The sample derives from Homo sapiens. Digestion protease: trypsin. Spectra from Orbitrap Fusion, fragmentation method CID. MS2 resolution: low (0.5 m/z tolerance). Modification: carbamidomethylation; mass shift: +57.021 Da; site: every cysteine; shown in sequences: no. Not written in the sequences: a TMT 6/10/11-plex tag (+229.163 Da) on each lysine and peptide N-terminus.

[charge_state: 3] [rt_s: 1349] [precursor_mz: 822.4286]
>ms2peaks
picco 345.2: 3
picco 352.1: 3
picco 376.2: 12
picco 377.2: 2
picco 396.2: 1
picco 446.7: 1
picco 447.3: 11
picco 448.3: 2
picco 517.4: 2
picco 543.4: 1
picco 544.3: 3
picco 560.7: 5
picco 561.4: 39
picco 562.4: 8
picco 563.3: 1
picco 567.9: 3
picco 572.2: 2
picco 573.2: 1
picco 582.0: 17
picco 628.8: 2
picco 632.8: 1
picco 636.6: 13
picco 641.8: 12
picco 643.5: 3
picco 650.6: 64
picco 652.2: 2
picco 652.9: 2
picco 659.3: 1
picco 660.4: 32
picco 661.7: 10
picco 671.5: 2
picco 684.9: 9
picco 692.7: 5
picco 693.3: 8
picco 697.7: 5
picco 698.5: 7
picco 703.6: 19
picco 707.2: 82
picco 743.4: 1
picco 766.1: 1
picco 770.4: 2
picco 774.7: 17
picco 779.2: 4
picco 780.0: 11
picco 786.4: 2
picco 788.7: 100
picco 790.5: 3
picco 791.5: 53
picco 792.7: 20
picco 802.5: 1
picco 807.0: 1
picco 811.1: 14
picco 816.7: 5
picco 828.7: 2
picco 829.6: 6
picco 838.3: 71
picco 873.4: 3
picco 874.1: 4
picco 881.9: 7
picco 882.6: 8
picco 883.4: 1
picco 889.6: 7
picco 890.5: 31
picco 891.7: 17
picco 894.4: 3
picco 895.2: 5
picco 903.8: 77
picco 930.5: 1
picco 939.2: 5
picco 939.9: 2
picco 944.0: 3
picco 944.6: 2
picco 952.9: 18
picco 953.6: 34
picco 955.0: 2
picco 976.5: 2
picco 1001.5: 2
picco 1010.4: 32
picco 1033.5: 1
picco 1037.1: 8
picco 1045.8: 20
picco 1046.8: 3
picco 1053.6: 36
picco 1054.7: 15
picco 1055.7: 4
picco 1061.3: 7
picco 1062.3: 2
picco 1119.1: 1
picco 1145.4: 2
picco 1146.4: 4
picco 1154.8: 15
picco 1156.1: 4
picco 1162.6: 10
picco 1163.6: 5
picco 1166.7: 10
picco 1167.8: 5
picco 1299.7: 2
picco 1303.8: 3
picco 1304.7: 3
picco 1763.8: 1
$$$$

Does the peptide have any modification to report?
No, none.

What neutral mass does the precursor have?
2464.264 Da; that is (m/z − 1.00728) times 3.

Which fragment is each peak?
376.2 (y1) | 447.3 (y2) | 561.4 (y3) | 660.4 (y4) | 791.5 (y5) | 890.5 (y6) | 1053.6 (y7) | 1166.7 (y8) | 1303.8 (y9) | 1061.3 (y16(2+)) | 345.2 (b1) | 352.1 (b4(2+)) | 976.5 (b6) | 1033.5 (b7) | 517.4 (b7(2+)) | 1162.6 (b8) | 582.0 (b8(2+)) | 1299.7 (b9) | 650.6 (b9(2+)) | 707.2 (b10(2+)) | 788.7 (b11(2+)) | 838.3 (b12(2+)) | 903.8 (b13(2+)) | 952.9 (b14(2+)) | 1010.4 (b15(2+)) | 1045.8 (b16(2+)) | 544.3 (y3-NH3) | 944.0 (b14-H2O(2+)) | 377.2 (y1+i) | 448.3 (y2+i) | 562.4 (y3+i) | 792.7 (y5+i) | 891.7 (y6+i) | 1054.7 (y7+i) | 1163.6 (b8+i) | 1167.8 (y8+i) | 1304.7 (y9+i)

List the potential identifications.
DRSDCLGEHLYVMVNAK
Reliability: very high

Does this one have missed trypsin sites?
Cleavage did not occur after R2; the total is 1.

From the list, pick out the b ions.
b1, b4, b6, b7, b8, b9, b10, b11, b12, b13, b14, b15 and b16.